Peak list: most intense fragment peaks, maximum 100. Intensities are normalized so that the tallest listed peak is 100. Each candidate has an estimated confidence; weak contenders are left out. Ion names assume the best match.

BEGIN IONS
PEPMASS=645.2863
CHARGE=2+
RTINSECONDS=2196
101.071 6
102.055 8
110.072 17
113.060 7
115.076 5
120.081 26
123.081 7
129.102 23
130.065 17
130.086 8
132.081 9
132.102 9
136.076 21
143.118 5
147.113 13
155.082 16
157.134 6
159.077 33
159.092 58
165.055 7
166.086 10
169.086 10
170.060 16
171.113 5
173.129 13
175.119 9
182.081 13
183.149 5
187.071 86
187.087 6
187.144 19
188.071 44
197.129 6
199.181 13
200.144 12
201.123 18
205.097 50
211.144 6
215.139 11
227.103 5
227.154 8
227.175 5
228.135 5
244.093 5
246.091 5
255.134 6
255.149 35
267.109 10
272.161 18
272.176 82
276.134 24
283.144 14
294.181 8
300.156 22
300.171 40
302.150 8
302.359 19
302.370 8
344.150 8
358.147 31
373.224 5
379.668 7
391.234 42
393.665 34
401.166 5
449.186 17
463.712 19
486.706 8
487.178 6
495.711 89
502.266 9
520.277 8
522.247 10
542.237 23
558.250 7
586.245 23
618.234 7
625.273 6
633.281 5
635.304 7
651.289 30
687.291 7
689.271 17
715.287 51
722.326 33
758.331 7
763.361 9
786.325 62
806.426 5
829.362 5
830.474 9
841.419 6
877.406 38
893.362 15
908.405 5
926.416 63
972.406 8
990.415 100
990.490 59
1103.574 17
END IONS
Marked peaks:
102.055  E immonium
110.072  H immonium
120.081  F immonium
159.077  a2
159.092  W immonium
187.071  b2
187.087  y1-H2O
205.097  y1
272.161  a3
276.134  y2
300.156  b3
302.150  internal PGF
449.186  internal PGFM(+15.99)
463.712  y8-CH4SO++
486.706  y8-H2O++
495.711  y8++
542.237  y4
586.245  internal PGFM(+15.99)H
625.273  y5-CH4SO
689.271  y5
715.287  internal PGFM(+15.99)HE
829.362  y7-CH4SO
893.362  y7
926.416  y8-CH4SO
972.406  y8-H2O
990.415  y8
Likeliest peptide: DAIPGFM(+15.99)HEAW
Match probability: 99%
Modifications: oxidation on M7; Elemental formula: C59H80N14O17S; Calculated monoisotopic mass: 1288.5547 Da; Precursor mass error: +2.6 ppm; Matched intensity: 42%; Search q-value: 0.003; Peptide ends: one end was not made by the enzyme

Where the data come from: Sample from Legionella pneumophila. The proteins were cleaved with trypsin. Instrument used: Q Exactive. Fragmentation used: HCD.